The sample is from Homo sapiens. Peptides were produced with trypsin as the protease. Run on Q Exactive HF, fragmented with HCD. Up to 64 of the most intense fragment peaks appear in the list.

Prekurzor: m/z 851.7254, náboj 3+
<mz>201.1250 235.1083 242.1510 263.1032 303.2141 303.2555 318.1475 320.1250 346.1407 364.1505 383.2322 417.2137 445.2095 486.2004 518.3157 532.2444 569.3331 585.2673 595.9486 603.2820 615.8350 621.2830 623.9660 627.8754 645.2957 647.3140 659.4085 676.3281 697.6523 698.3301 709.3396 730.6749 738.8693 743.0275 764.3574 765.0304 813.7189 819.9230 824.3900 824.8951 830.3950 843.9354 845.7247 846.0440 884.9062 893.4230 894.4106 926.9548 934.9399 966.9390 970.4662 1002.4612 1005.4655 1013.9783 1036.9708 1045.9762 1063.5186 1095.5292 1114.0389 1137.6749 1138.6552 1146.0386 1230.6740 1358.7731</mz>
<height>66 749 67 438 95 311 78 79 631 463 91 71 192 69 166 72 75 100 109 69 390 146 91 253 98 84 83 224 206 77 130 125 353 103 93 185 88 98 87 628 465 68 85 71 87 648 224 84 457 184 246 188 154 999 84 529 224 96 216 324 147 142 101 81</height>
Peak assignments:
mz,ion
518.3157,y(4)
1230.6740,y(9)
615.8350,y(9)++
738.8693,y(11)++
824.8951,y(13)++
893.4230,y(14)++
966.9390,y(15)++
1002.4612,y(16)++
1045.9762,y(17)++
730.6749,y(18)+++
1146.0386,y(19)++
764.3574,y(19)+++
263.1032,b(2)
364.1505,b(3)
621.2830,b(6)
884.9062,y(14)-NH3++
934.9399,y(15)-CH4SO++
970.4662,y(16)-CH4SO++
1013.9783,y(17)-CH4SO++
1036.9708,y(17)-H2O++
1114.0389,y(19)-CH4SO++
346.1407,b(3)-H2O
445.2095,b(4)-H2O
532.2444,b(5)-H2O
603.2820,b(6)-H2O
235.1083,a(2)
830.3950,prec-CH4SO+++
845.7247,prec-H2O+++
846.0440,prec-NH3+++
201.1250,internal TV
Matches:
1. DFTVSAM[Oxidation]HGDMDQK[Propionyl]ERDVIMR [90%]
Molecular formula: C105H169N31O37S3
Calculated mass: 2552.1458 Da
Share of listed intensity explained: 68%
Cleavages seen: 10 of 20
From protein: Eukaryotic initiation factor 4A-I (EIF4A1, P60842)
Species: Homo sapiens
Neutral mass: 2552.154 Da